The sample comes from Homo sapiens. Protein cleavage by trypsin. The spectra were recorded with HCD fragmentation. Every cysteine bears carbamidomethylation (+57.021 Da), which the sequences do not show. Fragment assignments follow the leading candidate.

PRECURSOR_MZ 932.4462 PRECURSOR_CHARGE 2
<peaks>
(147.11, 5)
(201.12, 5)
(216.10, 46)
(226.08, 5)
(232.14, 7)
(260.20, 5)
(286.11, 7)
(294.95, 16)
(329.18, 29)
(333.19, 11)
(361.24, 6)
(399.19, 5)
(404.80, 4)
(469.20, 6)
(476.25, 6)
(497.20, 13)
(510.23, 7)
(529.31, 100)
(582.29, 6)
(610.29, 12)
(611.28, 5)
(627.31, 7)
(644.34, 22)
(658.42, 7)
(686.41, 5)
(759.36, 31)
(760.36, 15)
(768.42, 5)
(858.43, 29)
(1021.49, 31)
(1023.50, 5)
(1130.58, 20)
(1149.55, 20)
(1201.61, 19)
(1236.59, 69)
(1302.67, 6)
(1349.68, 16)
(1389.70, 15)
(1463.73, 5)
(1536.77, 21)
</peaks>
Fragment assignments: {"201.12": "a2", "216.10": "internal SQ", "232.14": "y2", "286.11": "internal GNN", "329.18": "internal LSQ", "333.19": "y3", "497.20": "b5-NH3", "529.31": "y5", "610.29": "b6-NH3", "627.31": "b6", "644.34": "y6", "759.36": "y7", "858.43": "y8", "1021.49": "y9", "1149.55": "y10", "1236.59": "y11", "1349.68": "y12", "1463.73": "y13"}
First choice: VEGNNLSQYVDDPVTGR selected as M+1
Reliability: 90%
Mods: none; Explained intensity: 70%; Backbone bonds with an ion: 11 of 16; Observed mass: 1862.878 Da (M+1 peak)